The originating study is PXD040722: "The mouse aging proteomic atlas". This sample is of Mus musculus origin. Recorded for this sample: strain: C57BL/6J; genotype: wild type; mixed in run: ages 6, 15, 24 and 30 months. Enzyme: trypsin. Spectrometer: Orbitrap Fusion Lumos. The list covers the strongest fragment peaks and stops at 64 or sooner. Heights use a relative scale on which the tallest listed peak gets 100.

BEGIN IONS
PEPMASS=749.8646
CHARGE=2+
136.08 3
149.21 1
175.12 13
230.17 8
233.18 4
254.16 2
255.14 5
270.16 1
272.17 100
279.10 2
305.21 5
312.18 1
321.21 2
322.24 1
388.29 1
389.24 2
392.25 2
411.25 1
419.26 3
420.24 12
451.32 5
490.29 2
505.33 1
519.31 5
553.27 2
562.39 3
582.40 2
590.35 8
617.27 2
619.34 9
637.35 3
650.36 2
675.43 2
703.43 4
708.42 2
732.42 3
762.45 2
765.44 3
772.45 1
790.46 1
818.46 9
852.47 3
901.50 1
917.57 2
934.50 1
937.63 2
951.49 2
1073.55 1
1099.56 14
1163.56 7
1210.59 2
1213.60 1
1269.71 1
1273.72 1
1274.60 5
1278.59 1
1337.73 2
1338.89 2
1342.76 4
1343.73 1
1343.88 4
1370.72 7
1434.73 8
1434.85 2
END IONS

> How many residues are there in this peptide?
10 amino acid residues.

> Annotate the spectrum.
y1	175.12
y2	272.17
b1	420.24
b2	519.31
b3	590.35
b4	703.43
b5	818.46
y2-H2O	254.16
y2-NH3	255.14
y5-CH4SO	617.27
b8-CH4SO	1163.56
a1	392.25
a4	675.43
a5	790.46
whole tag	305.21

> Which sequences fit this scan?
[TMTpro]-DVAIDM[Oxidation]M[Oxidation]DPR
ID confidence: secure, 99%
Runners-up: none in contention

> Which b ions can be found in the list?
b1, b2, b3, b4 and b5.

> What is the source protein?
Syntaxin-5 (Stx5, Q8K1E0), residues 242 to 251; the same sequence is also encoded elsewhere (other genes: 1).

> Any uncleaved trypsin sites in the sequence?
No, none.